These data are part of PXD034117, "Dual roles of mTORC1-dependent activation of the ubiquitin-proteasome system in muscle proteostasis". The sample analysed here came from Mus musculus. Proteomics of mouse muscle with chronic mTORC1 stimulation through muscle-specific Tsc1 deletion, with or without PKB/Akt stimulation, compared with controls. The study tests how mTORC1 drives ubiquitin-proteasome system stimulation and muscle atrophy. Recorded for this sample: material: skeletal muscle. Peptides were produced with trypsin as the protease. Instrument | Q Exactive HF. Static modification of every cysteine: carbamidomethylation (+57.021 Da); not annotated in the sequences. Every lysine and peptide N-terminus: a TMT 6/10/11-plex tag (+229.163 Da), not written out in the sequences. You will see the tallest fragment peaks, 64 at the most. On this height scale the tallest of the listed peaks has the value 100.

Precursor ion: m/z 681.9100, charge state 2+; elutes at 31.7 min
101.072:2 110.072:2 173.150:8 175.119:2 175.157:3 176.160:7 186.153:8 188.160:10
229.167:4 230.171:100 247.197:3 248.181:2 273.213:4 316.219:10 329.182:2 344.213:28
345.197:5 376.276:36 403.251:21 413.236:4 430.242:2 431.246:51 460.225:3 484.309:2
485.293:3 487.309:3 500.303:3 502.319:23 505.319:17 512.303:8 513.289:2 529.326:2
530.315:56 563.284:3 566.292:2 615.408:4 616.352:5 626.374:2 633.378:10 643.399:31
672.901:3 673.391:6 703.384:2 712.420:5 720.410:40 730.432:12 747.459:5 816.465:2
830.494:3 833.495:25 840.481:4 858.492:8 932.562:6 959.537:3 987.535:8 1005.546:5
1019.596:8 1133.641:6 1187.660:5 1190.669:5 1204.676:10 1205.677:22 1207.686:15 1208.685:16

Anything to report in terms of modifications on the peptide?
Negative.

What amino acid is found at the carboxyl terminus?
Lysine (K).

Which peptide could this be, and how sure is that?
NSVISQEK
Probability: 90%
Other contenders: n/a

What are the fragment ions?
101.072,immonium Q
230.171,cleaved tag
316.219,a1
329.182,internal-ISQ
344.213,b1
376.276,y1
403.251,a2
413.236,b2-H2O
431.246,b2
487.309,y2-H2O
502.319,a3
505.319,y2
512.303,b3-H2O
513.289,b3-NH3
530.315,b3
615.408,a4
616.352,y3-NH3
626.374,b4-NH3
633.378,y3
643.399,b4
672.901,parent-H2O++
673.391,parent-NH3++
703.384,y4-NH3
712.420,b5-H2O
720.410,y4
730.432,b5
816.465,y5-NH3
830.494,a6
833.495,y5
840.481,b6-H2O
858.492,b6
932.562,y6
959.537,a7
987.535,b7
1019.596,y7

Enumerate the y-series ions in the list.
y1, y2, y3, y4, y5, y6 and y7.

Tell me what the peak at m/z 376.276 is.
m/z 376.276 is assigned as y1, that is, the last residue (K), charge 1+.